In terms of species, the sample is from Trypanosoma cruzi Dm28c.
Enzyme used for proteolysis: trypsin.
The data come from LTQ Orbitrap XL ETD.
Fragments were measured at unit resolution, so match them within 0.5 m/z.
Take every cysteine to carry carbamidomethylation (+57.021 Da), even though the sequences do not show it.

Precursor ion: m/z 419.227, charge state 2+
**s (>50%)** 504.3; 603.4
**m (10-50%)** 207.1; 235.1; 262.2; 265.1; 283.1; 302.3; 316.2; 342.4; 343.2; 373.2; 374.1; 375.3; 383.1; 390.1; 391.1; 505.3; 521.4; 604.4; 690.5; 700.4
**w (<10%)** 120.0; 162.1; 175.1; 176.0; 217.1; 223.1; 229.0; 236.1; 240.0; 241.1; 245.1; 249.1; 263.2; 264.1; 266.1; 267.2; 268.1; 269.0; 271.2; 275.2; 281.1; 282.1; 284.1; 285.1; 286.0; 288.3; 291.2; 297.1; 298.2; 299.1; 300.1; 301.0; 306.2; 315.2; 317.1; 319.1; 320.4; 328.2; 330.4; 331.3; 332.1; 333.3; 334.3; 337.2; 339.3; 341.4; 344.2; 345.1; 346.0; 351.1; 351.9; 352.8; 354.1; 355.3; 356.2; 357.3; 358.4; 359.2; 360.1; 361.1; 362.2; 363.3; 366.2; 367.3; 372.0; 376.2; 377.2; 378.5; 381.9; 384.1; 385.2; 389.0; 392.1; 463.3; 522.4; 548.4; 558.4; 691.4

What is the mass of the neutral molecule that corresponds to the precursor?
Neutral mass = 2 × (m/z − 1.00728) = 836.439 Da.

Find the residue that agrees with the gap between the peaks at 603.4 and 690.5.
Gap: 87.1 | Match: serine (S) | Residue mass: 87.0

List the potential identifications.
FSVELSR
Estimated probability: 98%

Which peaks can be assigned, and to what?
[(207.1, "a2"), (217.1, "b2-H2O"), (235.1, "b2"), (262.2, "y2"), (302.3, "y5 2+"), (306.2, "a3"), (316.2, "b3-H2O"), (375.3, "y3"), (376.2, "y3 13C"), (463.3, "b4"), (504.3, "y4"), (505.3, "y4 13C"), (558.4, "b5-H2O"), (603.4, "y5"), (604.4, "y5 13C"), (690.5, "y6"), (691.4, "y6 13C")]

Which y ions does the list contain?
y2, y3, y4, y5 and y6.

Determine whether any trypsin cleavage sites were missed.
None were missed.

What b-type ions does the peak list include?
b2 and b4.